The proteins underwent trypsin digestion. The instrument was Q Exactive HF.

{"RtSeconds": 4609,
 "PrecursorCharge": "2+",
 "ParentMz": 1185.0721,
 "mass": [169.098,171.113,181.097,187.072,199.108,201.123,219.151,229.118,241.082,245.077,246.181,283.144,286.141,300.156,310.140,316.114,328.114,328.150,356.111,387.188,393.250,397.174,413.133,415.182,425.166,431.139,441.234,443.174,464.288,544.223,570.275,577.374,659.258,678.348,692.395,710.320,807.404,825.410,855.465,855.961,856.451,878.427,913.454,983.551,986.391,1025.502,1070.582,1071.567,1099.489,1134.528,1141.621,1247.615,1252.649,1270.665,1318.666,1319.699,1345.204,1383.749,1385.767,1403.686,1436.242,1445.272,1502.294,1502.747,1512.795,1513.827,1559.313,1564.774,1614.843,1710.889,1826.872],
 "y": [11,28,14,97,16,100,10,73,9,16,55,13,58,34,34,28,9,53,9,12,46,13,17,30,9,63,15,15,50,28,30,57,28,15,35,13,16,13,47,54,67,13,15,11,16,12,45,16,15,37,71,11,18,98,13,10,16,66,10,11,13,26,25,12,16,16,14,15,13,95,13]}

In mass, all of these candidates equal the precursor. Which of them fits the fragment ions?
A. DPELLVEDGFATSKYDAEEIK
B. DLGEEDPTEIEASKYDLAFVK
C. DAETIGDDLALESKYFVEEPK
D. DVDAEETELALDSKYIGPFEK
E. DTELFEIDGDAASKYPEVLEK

Best fit: B
Matched b and y ions: 1 for A, 22 for B, 2 for C, 3 for D and 0 for E.

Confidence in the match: firm
Fragment assignments:
y2+ +VK 246.181
y3+ +F 393.250
y4+ +A 464.288
y5+ +L 577.374
y6+ +D 692.395
y7+ +Y 855.465
y8+ +K 983.551
y9+ +S 1070.582
y10+ +A 1141.621
y11+ +E 1270.665
y12+ +I 1383.749
y13+ +E 1512.795
y15+ +PT 1710.889
y15++ 855.961
y16++ +D 913.454
b2+ +DL 229.118
b3+ +G 286.141
b4+ +E 415.182
b5+ +E 544.223
b6+ +D 659.258
b9+ +PTE 986.391
b10+ +I 1099.489
y11-H2O+ 1252.649
b4-H2O+ 397.174
a2+ 201.123
a4+ 387.188
internal-LG 171.113
internal-PT-H2O 181.097
internal-GE 187.072
internal-PT 199.108
internal-ED 245.077
internal-LGE 300.156
internal-PTE-H2O 310.140
internal-GEE 316.114
internal-PTE 328.150
internal-GEED 431.139
internal-PTEI 441.234
internal-EDPT 443.174
internal-PTEIE 570.275